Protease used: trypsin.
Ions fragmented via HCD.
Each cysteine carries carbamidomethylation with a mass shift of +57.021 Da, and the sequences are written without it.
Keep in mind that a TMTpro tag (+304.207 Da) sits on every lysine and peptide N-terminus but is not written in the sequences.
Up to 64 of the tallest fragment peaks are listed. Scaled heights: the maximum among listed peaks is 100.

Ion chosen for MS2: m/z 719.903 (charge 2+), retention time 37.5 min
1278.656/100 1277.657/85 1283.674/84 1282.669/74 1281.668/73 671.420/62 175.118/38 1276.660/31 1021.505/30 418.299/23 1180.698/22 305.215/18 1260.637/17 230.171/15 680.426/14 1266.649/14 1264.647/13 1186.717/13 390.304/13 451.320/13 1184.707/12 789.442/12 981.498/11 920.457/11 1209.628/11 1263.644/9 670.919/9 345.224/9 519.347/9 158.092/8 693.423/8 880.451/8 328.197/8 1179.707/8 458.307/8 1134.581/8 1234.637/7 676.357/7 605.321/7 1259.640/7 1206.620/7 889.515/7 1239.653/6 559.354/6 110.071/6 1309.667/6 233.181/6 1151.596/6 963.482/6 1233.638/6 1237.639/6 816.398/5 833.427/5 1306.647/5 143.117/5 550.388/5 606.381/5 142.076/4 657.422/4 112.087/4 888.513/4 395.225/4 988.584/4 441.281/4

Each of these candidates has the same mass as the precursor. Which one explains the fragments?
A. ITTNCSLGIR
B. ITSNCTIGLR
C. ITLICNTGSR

ITSNCTIGLR, choice B. Tally of matched b and y ions: 9 for A, 13 for B and 5 for C.

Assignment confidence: 99%
Assigned peaks: 112.087 [R-17 immonium], 158.092 [y1-17], 175.118 [y1], 305.215 [intact tag], 328.197 [y3-17], 345.224 [y3], 390.304 [a1], 418.299 [b1], 441.281 [y4-17], 458.307 [y4], 519.347 [b2], 559.354 [y5], 606.381 [b3], 816.398 [y7-17], 833.427 [y7], 880.451 [b5], 920.457 [y8], 963.482 [b6-18], 981.498 [b6], 1021.505 [y9], 1134.581 [b8-17], 1151.596 [b8]